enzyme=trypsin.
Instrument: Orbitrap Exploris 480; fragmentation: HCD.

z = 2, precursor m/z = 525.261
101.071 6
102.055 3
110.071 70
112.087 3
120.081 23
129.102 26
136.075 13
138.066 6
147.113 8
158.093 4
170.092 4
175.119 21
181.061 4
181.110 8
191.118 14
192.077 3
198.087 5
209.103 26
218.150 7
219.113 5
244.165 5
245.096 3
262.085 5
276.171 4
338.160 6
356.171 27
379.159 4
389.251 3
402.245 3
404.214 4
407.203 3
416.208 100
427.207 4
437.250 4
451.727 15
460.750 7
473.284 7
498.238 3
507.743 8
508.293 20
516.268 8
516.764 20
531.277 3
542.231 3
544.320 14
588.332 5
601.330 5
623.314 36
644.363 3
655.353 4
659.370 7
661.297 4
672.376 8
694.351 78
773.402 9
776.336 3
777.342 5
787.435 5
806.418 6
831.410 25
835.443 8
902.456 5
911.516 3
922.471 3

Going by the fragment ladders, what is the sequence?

The precursor at m/z 525.261, charge 2+, has a neutral mass of 1048.507 Da.

y series, read from the C-terminus, beginning at water plus a proton (19.018):
y1 175.119: +156.101 = R
y3 437.250: +262.131 = a gap consistent with V + Y
y 623.314: +186.064 = a gap consistent with W, or A + D, or E + G
y 694.351: +71.037 = A
y 831.410: +137.059 = H
Subtract the last y ion from the whole peptide (MH+): 218.10 = a gap consistent with A + F

b series, N-terminal residue first, counted from a proton (1.007):
b2 219.113: +218.106 = a gap consistent with A + F
b3 356.171: +137.058 = H
b4 427.207: +71.036 = A
b5 542.231: +115.024 = D
b7 776.336: +234.105 = a gap consistent with A + Y, or F + S, or H + P
Mass difference, last b ion to MH+ minus H2O: 255.17 = a gap consistent with R + V

The complement of y 437.250 lies 71.04 from b 542.231: A
The complement of y 437.250 lies 163.06 from b 776.336: Y
The complement of y 175.119 lies 99.07 from b 776.336: V

Combined: [218.106 Da]HADAYVR. These steps give only the mass of each gap.

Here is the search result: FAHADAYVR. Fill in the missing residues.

The gap of 218.106 is FA, calculated 218.106.
Calculated mass 1048.509 Da; observed 1048.507 Da.

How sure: firm, 99%
Marked peaks: 175.119 [y1] | 437.250 [y3] | 623.314 [y5] | 694.351 [y6] | 831.410 [y7] | 416.208 [y7++] | 451.727 [y8++] | 219.113 [b2] | 356.171 [b3] | 427.207 [b4] | 542.231 [b5] | 776.336 [b7] | 158.093 [y1-NH3] | 407.203 [y7-H2O++] | 338.160 [b3-H2O] | 191.118 [a2] | 181.110 [AH-CO internal] | 209.103 [AH internal] | 110.071 [imm H] | 112.087 [imm R-NH3] | 120.081 [imm F] | 136.075 [imm Y]
Another precursor seems to contribute: NM(ox)QAALGEAK [z=2] - 147.113 [y1] | 218.150 [y2] | 262.085 [b2] | 404.214 [y4] | 588.332 [y6] | 659.370 [y7] | 787.435 [y8]